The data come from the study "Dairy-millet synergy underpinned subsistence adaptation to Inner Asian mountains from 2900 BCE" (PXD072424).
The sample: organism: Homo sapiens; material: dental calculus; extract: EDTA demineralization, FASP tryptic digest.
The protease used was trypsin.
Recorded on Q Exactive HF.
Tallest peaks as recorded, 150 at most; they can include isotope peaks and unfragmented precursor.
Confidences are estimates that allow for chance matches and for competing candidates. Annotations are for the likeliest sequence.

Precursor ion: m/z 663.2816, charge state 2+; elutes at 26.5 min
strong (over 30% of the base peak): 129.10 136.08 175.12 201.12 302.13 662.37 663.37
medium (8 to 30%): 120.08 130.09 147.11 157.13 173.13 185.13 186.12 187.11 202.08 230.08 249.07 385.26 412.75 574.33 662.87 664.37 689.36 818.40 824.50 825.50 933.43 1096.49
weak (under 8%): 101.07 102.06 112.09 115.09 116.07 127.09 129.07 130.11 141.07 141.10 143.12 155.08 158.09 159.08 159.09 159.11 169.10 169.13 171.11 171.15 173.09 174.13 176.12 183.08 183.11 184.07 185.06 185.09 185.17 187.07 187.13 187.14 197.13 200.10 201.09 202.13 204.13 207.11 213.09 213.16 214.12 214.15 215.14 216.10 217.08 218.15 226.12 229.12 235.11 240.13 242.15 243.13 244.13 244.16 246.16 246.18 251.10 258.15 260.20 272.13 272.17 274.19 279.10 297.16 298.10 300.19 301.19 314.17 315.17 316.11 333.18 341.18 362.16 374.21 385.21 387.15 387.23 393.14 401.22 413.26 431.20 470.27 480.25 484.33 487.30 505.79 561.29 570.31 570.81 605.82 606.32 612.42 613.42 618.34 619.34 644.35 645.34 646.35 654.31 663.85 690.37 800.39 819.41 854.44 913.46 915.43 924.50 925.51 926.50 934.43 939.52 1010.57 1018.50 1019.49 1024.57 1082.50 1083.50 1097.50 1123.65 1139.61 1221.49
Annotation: Q immonium at 101.07; E immonium at 102.06; R-NH3 immonium at 112.09; Y immonium at 136.08; y1-NH3 at 158.09; y1 at 175.12; y1+i at 176.12; a2 at 202.08; b2 at 230.08; y2 at 246.16; y3 at 374.21; b3 at 393.14; y4-NH3 at 470.27; y4 at 487.30; y5 at 574.33; y6 at 689.36; y6+i at 690.37; y7-H2O at 800.39; y7 at 818.40; y7+i at 819.41; y8-H2O at 915.43; y8 at 933.43; y8+i at 934.43; y9 at 1096.49; y9+i at 1097.50
Potential peptides:
1. NDYDEDSLQAR [high]
Elemental formula: C53H80N16O24
Calculated monoisotopic mass: 1324.5531 Da
Precursor error: -3.4 ppm
Matched intensity: 21%
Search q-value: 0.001
Precursor neutral mass: 1324.549 Da
Order not shown by the fragments: N1-D2